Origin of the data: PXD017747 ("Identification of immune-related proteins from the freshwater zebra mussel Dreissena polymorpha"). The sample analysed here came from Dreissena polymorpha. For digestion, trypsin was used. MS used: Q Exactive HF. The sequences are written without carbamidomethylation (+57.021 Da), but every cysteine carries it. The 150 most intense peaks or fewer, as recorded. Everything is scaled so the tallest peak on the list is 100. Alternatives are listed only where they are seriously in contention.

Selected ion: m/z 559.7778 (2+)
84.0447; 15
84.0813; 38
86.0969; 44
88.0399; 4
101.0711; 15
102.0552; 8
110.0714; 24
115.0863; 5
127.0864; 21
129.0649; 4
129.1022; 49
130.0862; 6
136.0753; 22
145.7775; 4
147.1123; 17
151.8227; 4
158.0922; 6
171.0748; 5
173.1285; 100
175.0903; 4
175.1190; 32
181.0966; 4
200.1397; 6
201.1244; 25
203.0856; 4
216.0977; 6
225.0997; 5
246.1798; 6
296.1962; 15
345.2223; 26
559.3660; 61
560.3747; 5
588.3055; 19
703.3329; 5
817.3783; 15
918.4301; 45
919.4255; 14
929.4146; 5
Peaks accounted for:
173.1285 a2
918.4301 y8
86.0969 immonium L/I
175.1190 y1
345.2223 y3
201.1244 b2
588.3055 y5
817.3783 y7
84.0447 immonium Q-NH3
101.0711 immonium Q
919.4255 y8 iso1
158.0922 y1-NH3
216.0977 internal TN
703.3329 y6
88.0399 immonium D
Sequence: TVTNDQDGLR
Conf.: firm
Elemental formula: C44H75N15O19
Theoretical neutral mass: 1117.5364 Da
Intensity explained: 54%
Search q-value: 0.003
Precursor neutral mass: 1117.541 Da
Order taken from the database: T1-V2, Q6-D7, G8-L9